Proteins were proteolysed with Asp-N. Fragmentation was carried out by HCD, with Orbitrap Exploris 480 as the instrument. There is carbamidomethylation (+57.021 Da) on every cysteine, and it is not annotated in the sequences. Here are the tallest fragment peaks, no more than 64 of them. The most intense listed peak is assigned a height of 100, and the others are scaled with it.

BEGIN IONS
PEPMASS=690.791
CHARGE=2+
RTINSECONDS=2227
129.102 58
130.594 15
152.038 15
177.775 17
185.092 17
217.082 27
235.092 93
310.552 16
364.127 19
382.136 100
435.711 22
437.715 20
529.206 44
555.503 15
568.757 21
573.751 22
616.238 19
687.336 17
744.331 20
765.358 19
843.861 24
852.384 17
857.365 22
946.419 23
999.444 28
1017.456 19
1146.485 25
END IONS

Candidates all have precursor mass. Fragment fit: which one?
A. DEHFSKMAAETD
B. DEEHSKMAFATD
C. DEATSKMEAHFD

Best fit: A
Per candidate, the matched b and y ions number 13 for A, 5 for B and 1 for C.

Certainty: 99%
What each peak is: 235.09 is y(2), 765.36 is y(7), 852.38 is y(8), 999.44 is y(9), 568.76 is y(10)++, 382.14 is b(3), 529.21 is b(4), 616.24 is b(5), 744.33 is b(6), 946.42 is b(8), 1017.46 is b(9), 1146.49 is b(10), 573.75 is b(10)++, 364.13 is b(3)-H2O, 857.37 is b(7)-H2O, 217.08 is a(2)